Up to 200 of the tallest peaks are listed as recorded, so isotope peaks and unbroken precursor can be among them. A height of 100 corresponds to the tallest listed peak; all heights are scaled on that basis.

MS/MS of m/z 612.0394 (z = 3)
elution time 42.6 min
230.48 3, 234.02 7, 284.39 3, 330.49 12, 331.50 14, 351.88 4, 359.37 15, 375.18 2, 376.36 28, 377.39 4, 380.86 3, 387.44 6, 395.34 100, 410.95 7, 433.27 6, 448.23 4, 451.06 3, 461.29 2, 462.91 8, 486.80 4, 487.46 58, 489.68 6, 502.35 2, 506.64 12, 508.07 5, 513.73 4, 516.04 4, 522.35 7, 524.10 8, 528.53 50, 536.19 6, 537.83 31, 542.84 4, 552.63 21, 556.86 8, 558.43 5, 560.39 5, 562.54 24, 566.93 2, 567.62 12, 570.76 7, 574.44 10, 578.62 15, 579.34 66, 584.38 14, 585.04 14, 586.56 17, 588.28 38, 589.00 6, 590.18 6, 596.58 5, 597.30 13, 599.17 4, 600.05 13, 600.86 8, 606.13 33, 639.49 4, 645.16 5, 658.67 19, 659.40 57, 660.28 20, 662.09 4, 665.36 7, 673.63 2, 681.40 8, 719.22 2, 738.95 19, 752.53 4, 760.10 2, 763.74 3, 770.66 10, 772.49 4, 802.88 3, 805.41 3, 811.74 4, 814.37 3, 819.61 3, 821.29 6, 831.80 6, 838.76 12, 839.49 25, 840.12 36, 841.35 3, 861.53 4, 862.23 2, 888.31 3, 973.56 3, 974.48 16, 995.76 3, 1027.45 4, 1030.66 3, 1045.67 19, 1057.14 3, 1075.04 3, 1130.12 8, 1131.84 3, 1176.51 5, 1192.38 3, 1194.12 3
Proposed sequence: (tmt)-K(tmt)SDALTTPWK(tmt)
Estimated probability: 0.98
PTMs: a TMT 6/10/11-plex tag on the N-terminus, a TMT 6/10/11-plex tag on K1 and a TMT 6/10/11-plex tag on K10 | Error: -0.3 ppm | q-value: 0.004 | Organism: Mus musculus | Residues whose order the peaks leave open: K1-D3
Fragment assignments:
330.49 → y3²⁺
359.37 → y1-NH3
376.36 → y1
377.39 → y1 isotope
395.34 → b3²⁺
487.46 → b5²⁺
537.83 → b6²⁺
562.54 → y2
579.34 → b7-H2O²⁺
588.28 → b7²⁺
606.13 → p-H2O³⁺
659.40 → y3
660.28 → y3 isotope
772.49 → b3-NH3
861.53 → y5
973.56 → b5
974.48 → y6
1045.67 → y7

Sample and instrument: Species in the dataset: Homo sapiens and Mus musculus. Recorded for this sample: material: sorted blood reticulocytes; method: TMT multiplexed, SPS-MS3 with FAIMS; fraction: BPRP fraction 05. Digestion enzyme: trypsin. How were the ions fragmented? By CID. Low-resolution MS/MS; allow 0.5 m/z on fragment masses.